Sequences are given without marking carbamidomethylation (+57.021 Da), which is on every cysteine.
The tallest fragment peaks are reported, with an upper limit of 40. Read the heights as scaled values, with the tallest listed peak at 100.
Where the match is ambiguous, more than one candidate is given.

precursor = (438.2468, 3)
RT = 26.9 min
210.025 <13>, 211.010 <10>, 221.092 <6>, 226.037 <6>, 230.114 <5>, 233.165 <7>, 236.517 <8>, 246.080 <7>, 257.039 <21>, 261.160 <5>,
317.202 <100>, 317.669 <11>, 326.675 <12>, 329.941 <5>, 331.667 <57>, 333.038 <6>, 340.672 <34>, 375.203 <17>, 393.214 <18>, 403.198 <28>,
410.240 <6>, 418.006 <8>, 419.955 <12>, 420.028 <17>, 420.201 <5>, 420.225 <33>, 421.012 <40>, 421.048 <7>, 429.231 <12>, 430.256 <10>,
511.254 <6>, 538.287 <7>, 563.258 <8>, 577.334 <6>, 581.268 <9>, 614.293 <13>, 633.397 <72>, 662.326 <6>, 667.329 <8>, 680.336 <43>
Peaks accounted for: 317.202 is y5++, 331.667 is b6-H2O++, 340.672 is b6++, 563.258 is b5-H2O, 581.268 is b5, 633.397 is y5, 662.326 is b6-H2O, 680.336 is b6
Possible identities:
  QHDVTVPIYLK (prob. 0.60)
  another sequence or form (prob. 0.40)

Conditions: Organism: Staphylococcus aureus. Sample details: strain: USA300 JE2; material: cells; medium: tryptic soy agar with 100 mM MgCl2; time: 24 h growth; extract: streptavidin enrichment of probe-labelled proteins. Proteolysis: trypsin. Instrument: LTQ Orbitrap; fragmentation: CID.